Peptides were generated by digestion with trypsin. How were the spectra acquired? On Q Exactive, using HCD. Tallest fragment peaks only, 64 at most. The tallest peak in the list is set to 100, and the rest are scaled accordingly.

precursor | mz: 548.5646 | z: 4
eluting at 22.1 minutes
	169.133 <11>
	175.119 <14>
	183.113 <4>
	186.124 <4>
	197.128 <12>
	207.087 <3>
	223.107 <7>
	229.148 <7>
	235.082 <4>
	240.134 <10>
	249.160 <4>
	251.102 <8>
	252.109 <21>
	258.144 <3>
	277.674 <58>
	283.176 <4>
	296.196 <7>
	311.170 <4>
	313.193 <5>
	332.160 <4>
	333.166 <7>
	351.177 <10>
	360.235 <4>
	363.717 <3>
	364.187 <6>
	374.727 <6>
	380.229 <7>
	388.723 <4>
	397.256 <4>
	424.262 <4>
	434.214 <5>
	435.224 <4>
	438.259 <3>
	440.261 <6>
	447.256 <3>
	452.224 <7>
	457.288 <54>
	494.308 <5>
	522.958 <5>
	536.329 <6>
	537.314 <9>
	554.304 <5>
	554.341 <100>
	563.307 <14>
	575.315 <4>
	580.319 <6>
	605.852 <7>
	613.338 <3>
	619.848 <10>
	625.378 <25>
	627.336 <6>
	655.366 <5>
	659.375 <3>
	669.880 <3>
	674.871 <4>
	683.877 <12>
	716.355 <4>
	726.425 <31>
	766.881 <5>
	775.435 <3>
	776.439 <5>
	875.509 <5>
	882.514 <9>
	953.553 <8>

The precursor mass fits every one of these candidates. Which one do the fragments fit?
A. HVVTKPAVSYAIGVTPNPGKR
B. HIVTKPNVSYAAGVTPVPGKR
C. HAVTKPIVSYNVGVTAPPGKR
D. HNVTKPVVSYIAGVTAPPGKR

HNVTKPVVSYIAGVTAPPGKR, option D.

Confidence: very strong
Assignments: 169.133 [PV-CO internal], 175.119 [y1], 186.124 [GK internal], 197.128 [PV internal], 223.107 [SY-CO internal], 229.148 [y4(2+)], 235.082 [b2-NH3], 240.134 [GVT-H2O internal], 251.102 [SY internal], 252.109 [b2], 258.144 [GVT internal], 277.674 [y5(2+)], 283.176 [PGK internal], 296.196 [PVV internal], 313.193 [y6(2+)], 333.166 [b3-H2O], 351.177 [b3], 360.235 [y3], 363.717 [y7(2+)], 364.187 [SYI internal], 380.229 [PPGK internal], 388.723 [b7(2+)], 434.214 [b4-H2O], 435.224 [SYIA internal], 438.259 [b8(2+)], 440.261 [y4-NH3], 452.224 [b4], 457.288 [y4], 522.958 [b15(3+)], 537.314 [y5-NH3], 554.304 [b10-H2O(2+)], 554.341 [y5], 563.307 [b10(2+)], 580.319 [b5], 619.848 [b11(2+)], 625.378 [y6], 655.366 [b12(2+)], 659.375 [PVVSYI internal], 674.871 [b13-H2O(2+)], 683.877 [b13(2+)], 726.425 [y7], 776.439 [b7], 875.509 [b8], 882.514 [y9], 953.553 [y10]